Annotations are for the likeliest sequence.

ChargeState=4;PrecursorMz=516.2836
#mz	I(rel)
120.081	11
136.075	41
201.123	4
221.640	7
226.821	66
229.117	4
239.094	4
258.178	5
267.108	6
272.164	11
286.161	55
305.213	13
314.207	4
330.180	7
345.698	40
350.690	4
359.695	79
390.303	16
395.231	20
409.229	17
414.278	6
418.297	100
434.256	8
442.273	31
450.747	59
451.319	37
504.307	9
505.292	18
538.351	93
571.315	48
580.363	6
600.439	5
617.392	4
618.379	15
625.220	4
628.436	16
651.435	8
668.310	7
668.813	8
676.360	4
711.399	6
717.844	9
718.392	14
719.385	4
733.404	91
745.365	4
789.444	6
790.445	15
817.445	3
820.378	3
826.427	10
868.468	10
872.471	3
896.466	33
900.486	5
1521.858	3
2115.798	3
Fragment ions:
  451.32 y1
  580.36 y2
  711.40 y3
  826.43 y4
  668.31 y9²⁺
  717.84 y10²⁺
  418.30 b1
  628.44 b3
  676.36 b10²⁺
  390.30 a1
  600.44 a3
  305.21 cleaved tag
  668.81 y9²⁺ 13C
Peptide matches:
- [TMTpro]-IPIVGDEHADMEK[TMTpro]	0.99
Modified residues: a TMTpro tag on the N-terminus and a TMTpro tag on K13; Mass error: -0.4 ppm; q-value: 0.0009; Neutral mass: 2061.105 Da; Order not shown by the fragments: P2-I3, G5-A9

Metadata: Protein cleavage by trypsin. Spectra were acquired on Orbitrap Fusion Lumos.